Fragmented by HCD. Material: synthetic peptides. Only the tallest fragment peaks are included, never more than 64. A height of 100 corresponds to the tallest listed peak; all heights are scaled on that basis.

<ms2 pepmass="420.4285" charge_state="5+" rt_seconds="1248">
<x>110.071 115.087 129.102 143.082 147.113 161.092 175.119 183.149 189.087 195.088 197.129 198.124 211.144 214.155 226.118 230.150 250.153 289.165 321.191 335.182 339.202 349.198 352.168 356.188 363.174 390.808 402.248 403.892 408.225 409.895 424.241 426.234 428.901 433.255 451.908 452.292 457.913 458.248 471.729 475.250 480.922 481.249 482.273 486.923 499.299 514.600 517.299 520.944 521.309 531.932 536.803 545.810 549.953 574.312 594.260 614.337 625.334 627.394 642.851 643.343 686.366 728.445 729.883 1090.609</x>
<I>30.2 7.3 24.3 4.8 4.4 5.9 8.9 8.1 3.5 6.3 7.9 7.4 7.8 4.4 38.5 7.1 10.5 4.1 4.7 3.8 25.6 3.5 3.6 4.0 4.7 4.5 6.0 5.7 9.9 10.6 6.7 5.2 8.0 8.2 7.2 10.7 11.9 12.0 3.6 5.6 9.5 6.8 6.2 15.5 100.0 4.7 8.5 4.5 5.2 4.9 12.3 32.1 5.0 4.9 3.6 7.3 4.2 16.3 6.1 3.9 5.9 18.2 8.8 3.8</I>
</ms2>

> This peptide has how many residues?
It contains 20 residues.

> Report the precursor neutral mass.
The m/z less the proton mass (1.00728), all multiplied by 5, is 2097.106 Da.

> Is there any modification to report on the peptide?
No, there is none to report.

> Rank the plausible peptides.
LPQLSTSSGHGPAHTKPLNR (very high)

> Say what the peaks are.
110.071: imm(H)
161.092: ST-CO internal
175.119: y1
183.149: a2
189.087: ST internal
195.088: GH internal
198.124: PQ-CO internal
211.144: b2
226.118: PQ internal
230.150: TK internal
250.153: y4 2+
289.165: y2
321.191: b3-H2O
339.202: b3
363.174: HGPA internal
402.248: y3
409.895: y11 3+
426.234: PQLS internal
428.901: y12 3+
433.255: y7 2+
457.913: y13 3+
458.248: y13 3+ isotope
482.273: y4-NH3
486.923: y14 3+
499.299: y4
517.299: y9 2+
521.309: b5-H2O
536.803: y10-H2O 2+
545.810: y10 2+
614.337: y11 2+
627.394: y5
642.851: y12 2+
686.366: y13 2+
728.445: y6
729.883: y14 2+
1090.609: y10

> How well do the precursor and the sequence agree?
Taking 420.4289 as the calculated m/z, the error equals -0.9 ppm.

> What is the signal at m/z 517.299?
m/z 517.299 corresponds to y9 2+, i.e. the last 9 residues (PAHTKPLNR), charge 2+.